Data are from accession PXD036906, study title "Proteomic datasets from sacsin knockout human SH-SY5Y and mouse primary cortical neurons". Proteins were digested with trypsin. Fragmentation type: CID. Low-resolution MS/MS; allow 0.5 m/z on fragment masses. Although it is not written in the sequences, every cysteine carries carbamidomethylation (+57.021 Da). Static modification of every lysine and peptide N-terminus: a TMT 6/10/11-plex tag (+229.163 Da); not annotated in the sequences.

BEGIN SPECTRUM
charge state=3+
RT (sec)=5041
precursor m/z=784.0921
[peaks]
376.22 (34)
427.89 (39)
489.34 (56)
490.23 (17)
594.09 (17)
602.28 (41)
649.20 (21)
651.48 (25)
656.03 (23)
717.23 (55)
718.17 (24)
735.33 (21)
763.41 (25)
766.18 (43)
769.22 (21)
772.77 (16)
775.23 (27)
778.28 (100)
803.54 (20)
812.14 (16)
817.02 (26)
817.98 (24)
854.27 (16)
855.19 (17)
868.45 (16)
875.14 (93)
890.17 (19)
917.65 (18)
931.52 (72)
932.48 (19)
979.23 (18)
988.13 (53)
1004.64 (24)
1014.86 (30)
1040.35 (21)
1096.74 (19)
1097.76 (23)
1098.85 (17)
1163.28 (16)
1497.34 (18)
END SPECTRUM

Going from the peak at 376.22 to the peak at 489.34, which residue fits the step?
It works out to 113.12, which fits leucine or isoleucine (L/I) (residue mass 113.08).

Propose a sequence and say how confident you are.
LTWNYAANFGEHDLLK
Certainty: 0.99
Could also be: n/a

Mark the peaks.
y1 = 376.22, y5^2+ = 427.89, y2 = 489.34, y2 13C = 490.23, y8^2+ = 594.09, y3 = 602.28, y9^2+ = 651.48, b9^2+ = 656.03, y4 = 717.23, y4 13C = 718.17, precursor-H2O^3+ = 778.28, y12^2+ = 803.54, y5 = 854.27, b13^2+ = 875.14, b14^2+ = 931.52, b15^2+ = 988.13, y15^2+ = 1004.64, y7 = 1040.35, b8 = 1163.28

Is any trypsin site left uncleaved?
Count: 0.

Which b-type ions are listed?
b8, b9, b13, b14 and b15.